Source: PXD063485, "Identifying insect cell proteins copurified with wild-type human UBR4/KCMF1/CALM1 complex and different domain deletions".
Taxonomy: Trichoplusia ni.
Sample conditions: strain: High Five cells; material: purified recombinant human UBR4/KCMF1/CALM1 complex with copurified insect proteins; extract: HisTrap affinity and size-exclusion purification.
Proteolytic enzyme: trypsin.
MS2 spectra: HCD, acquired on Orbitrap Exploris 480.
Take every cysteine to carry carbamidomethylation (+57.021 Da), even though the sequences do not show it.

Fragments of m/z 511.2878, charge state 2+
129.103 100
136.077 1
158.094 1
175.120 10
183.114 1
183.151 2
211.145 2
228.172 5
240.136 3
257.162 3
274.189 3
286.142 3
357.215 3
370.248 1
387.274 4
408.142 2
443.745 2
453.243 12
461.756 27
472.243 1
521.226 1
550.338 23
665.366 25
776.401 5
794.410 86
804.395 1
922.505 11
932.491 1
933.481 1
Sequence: VKEDYLVR, probability 99%
Molecular formula: C46H76N12O14
Calculated mass: 1020.5604 Da
Backbone bonds with an ion: 7 of 7
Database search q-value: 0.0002
Source protein: AT-rich interactive domain-containing protein 4A isoform X2 (LOC113504862, A0A7E5WQX1)
Protein's organism: Trichoplusia ni
Neutral mass: 1020.561 Da
Order taken from the database: none
Fragment assignments: {"136.08": "Y immonium", "158.09": "y1-NH3", "175.12": "y1", "211.15": "b2-NH3", "228.17": "b2", "257.16": "y2-NH3", "274.19": "y2", "357.22": "b3", "370.25": "y3-NH3", "387.27": "y3", "408.14": "int EDY", "453.24": "y7-NH3^2", "461.76": "y7^2", "472.24": "b4", "521.23": "int EDYL", "550.34": "y4", "665.37": "y5", "776.40": "y6-H2O", "794.41": "y6", "922.51": "y7"}